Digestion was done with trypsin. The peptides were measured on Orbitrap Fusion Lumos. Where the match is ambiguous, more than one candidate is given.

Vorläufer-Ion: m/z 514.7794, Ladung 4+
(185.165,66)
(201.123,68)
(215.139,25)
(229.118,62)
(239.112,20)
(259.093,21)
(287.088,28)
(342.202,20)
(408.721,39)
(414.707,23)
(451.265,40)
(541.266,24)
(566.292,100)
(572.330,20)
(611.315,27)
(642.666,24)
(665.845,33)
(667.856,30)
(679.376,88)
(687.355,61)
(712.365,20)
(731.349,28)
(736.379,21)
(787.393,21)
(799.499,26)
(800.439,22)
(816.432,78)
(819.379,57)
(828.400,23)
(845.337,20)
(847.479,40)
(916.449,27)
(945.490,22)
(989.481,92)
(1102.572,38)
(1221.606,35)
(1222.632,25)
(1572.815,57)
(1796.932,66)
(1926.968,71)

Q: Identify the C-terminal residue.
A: It is arginine (R).

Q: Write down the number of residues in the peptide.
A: It has 16 residues.

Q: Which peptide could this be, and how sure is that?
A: LQEITHIYLEHLDIYR 0.99

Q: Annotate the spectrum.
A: internal LDI at 342.202 | y6(2+) at 408.721 | y3 at 451.265 | y4 at 566.292 | y9(2+) at 611.315 | y10(2+) at 667.856 | y5 at 679.376 | y11(2+) at 736.379 | y6 at 816.432 | b10-18 at 1222.632 | y12 at 1572.815 | y14-18 at 1796.932

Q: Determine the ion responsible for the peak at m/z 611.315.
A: m/z 611.315 corresponds to y9(2+), i.e. the last 9 residues (YLEHLDIYR), charge 2+.

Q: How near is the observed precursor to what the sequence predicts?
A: With a calculated m/z of 514.7770, the error comes to +4.6 ppm.

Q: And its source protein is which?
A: Dynein axonemal assembly factor 1 homolog (g.15774, A0A1B6GX32, Cuerna arida), residues 92 to 107.